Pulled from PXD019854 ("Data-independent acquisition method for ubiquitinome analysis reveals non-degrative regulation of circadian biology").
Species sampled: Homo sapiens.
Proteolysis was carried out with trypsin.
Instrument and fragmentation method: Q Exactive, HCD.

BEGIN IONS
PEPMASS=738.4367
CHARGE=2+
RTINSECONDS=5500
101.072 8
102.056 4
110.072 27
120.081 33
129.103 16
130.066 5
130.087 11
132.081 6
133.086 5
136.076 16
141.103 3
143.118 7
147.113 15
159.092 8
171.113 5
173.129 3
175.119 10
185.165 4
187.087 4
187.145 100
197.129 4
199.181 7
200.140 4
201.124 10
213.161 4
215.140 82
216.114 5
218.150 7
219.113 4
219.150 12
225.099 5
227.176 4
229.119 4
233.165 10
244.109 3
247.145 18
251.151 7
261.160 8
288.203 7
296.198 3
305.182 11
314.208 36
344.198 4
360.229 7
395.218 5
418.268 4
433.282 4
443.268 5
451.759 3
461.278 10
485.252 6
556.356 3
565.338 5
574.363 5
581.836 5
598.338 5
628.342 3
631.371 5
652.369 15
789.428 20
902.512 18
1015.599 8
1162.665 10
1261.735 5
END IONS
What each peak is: 187.145 = a2, 215.140 = b2, 314.208 = b3, 120.081 = imm(F), 110.072 = imm(H), 789.428 = y7, 902.512 = y8, 247.145 = internal VF, 129.103 = y1-H2O, 147.113 = y1, 652.369 = y6, 219.150 = internal VF-CO, 130.087 = y1-NH3, 305.182 = y3, 461.278 = b4, 233.165 = internal FI-CO, 1162.665 = y10, 201.124 = y2-NH3, 1015.599 = y9, 261.160 = internal FI, 199.181 = internal II-CO, 251.151 = internal IH, 360.229 = internal IVF, 218.150 = y2, 485.252 = internal IHSF, 631.371 = y11²⁺, 1261.735 = y11, 581.836 = y10²⁺, 443.268 = b4-H2O, 565.338 = y5, 574.363 = b5, 225.099 = internal HS, 395.218 = y7²⁺, 418.268 = y4, 185.165 = internal IV-CO, 433.282 = a4, 197.129 = b2-H2O, 227.176 = internal II, 213.161 = internal IV, 200.140 = y2-H2O, 296.198 = b3-H2O, 451.759 = y8²⁺, 556.356 = b5-H2O
Possible identities:
1. TIVFIIHSFLSAK [very strong, 99%]
Molecular formula: C72H114N16O17 | Precursor error: +2.7 ppm | Explained intensity: 83% | From protein: Alpha-1-syntrophin (SNTA1, Q13424) | Species: Homo sapiens | Neutral mass: 1474.859 Da | Order taken from the database: T1-I2